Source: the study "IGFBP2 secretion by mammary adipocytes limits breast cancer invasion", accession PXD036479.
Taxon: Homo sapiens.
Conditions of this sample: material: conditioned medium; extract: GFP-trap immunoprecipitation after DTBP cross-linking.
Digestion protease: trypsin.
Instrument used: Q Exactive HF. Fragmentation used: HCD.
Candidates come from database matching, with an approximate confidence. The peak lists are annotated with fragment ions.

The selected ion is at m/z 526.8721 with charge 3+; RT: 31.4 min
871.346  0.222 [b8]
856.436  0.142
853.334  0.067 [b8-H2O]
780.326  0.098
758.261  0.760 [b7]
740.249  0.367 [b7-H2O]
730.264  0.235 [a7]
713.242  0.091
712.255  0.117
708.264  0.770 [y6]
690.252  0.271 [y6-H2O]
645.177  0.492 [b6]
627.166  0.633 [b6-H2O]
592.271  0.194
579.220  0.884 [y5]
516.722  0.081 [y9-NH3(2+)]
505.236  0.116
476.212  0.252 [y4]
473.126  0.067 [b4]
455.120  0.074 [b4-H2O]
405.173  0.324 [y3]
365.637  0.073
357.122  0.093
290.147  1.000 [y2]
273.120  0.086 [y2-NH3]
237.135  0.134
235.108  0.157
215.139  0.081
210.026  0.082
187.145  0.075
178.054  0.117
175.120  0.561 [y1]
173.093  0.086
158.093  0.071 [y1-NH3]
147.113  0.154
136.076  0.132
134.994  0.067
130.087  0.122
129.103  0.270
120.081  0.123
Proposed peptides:
1. ECCHGDLLECADDR - 0.99
Formula: C60H95N19O25S3
Precursor error: +2.3 ppm
Explained intensity: 74%
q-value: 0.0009
Precursor neutral mass: 1577.594 Da
Residues whose order the peaks leave open: E1-H4, G5-D6